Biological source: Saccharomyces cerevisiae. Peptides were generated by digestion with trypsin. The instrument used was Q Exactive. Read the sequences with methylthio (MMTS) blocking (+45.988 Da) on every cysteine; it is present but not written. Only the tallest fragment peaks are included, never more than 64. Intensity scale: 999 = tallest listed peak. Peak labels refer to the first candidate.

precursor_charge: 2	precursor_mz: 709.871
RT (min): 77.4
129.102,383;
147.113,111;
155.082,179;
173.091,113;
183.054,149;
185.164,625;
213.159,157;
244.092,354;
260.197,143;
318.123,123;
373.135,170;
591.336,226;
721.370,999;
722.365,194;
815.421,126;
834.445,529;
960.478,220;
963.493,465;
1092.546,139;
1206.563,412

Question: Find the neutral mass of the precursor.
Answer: 1417.727 Da, which is the difference m/z − 1.00728 multiplied by 2.

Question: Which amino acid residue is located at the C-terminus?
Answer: Lysine (K)

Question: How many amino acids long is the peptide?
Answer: 13 residues long.

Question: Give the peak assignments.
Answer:
129.10: y1-18
147.11: y1
185.16: a2
213.16: b2
244.09: int. NE
373.14: int. NEE
721.37: y7
834.45: y8
963.49: y9
1092.55: y10
1206.56: y11

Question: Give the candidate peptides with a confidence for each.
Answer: VLNEEIN[Deamidated]GLSTTK
Match confidence: probable

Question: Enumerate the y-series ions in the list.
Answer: y1, y7, y8, y9, y10 and y11.

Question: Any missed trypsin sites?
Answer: Count: 0.